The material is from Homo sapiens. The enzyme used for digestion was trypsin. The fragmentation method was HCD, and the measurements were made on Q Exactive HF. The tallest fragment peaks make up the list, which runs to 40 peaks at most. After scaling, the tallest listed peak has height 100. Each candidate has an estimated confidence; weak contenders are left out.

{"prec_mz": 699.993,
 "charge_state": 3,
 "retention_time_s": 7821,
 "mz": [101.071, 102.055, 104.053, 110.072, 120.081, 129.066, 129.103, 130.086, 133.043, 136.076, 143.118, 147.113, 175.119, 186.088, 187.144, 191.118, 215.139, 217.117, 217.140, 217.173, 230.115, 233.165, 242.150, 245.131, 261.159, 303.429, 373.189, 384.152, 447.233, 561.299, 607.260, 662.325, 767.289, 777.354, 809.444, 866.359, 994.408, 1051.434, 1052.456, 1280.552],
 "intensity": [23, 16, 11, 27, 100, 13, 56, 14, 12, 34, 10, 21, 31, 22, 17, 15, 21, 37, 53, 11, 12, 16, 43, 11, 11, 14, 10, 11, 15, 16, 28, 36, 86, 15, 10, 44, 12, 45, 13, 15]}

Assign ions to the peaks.
175.119: y1 | 447.233: y4 | 607.260: y5 | 767.289: y6 | 384.152: y6^2 | 866.359: y7 | 994.408: y8 | 1051.434: y9 | 1280.552: y11 | 129.066: b2 | 242.150: b3 | 373.189: b4 | 101.071: a2 | 186.088: internal AN | 187.144: internal LT-CO | 215.139: internal LT | 230.115: internal TQ | 233.165: internal FL-CO | 245.131: internal LM | 261.159: internal FL | 104.053: immonium M | 120.081: immonium F | 133.043: immonium C(cam)

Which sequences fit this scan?
GALMANFLTQGQVC[Carbamidomethyl]C[Carbamidomethyl]NGTR
Confidence in the match: 99%

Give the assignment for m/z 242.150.
Ion b3 is the peak at m/z 242.150: the first 3 residues (GAL), charge 1+.

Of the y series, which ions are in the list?
y1, y4, y5, y6, y7, y8, y9 and y11.

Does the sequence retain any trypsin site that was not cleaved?
No missed sites.